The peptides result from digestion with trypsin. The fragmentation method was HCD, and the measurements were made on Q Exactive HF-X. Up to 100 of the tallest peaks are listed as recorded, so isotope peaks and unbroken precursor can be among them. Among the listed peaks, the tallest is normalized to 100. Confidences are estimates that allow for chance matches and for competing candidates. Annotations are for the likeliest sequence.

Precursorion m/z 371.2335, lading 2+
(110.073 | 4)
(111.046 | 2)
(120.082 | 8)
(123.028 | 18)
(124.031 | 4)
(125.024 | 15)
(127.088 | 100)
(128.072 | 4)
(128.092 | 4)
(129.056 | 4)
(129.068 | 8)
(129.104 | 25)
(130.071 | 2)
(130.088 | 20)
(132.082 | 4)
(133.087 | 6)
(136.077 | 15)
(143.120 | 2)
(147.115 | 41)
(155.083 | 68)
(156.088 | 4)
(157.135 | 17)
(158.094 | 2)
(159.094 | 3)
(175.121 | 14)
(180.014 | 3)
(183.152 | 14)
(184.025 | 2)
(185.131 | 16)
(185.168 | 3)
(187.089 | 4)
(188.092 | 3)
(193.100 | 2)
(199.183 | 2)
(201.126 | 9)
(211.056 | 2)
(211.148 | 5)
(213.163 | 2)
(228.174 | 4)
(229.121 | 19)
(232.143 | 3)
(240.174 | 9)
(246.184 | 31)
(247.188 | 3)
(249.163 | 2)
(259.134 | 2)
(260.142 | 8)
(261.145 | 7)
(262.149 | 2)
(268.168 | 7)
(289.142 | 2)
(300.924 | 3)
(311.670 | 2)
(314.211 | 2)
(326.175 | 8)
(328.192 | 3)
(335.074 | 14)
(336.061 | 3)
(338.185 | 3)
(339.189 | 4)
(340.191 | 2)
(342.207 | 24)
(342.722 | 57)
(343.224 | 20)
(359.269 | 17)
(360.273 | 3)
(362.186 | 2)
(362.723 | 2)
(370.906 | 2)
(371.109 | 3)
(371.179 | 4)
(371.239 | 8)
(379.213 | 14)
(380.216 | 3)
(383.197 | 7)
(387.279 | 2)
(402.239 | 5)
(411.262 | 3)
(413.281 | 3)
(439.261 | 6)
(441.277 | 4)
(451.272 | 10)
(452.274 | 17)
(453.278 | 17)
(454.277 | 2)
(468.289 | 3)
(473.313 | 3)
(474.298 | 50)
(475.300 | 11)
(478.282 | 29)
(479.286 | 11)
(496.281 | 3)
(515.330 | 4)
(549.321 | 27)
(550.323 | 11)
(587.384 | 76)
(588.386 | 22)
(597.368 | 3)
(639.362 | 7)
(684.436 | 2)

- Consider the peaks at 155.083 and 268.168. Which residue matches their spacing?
  Subtraction gives 113.085, which matches the residue mass of leucine or isoleucine (L/I) (113.084).

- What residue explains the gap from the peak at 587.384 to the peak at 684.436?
  The separation is 97.052, consistent with proline (P) at residue mass 97.053.

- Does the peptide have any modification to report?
  Modifications to report: none.

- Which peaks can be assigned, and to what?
  y1 147.12; y2 246.18; y3 359.27; y4 474.30; y5 587.38; y6 684.44; y6^2 342.72; b2 155.08; b3 268.17; b4 383.20; b5 496.28; y1-H2O 129.10; y1-NH3 130.09; y2-H2O 228.17; a2 127.09; a3 240.17; a5 468.29; parent-NH3^2 362.72; internal PI-CO 183.15; internal IV-CO 185.17; internal ID-CO 201.13; internal PI 211.15; internal IV 213.16; internal ID 229.12; internal PID 326.18; internal DIV 328.19; internal IDI 342.21; internal PIDI 439.26; internal IDIV 441.28; a2 M+1 128.09; b2 M+1 156.09; y2 M+1 247.19; y6^2 M+1 343.22; y3 M+1 360.27; y4 M+1 475.30; y5 M+1 588.39

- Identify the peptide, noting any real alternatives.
  GPIDIVK, probability 0.99

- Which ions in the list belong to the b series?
  b2, b3, b4 and b5.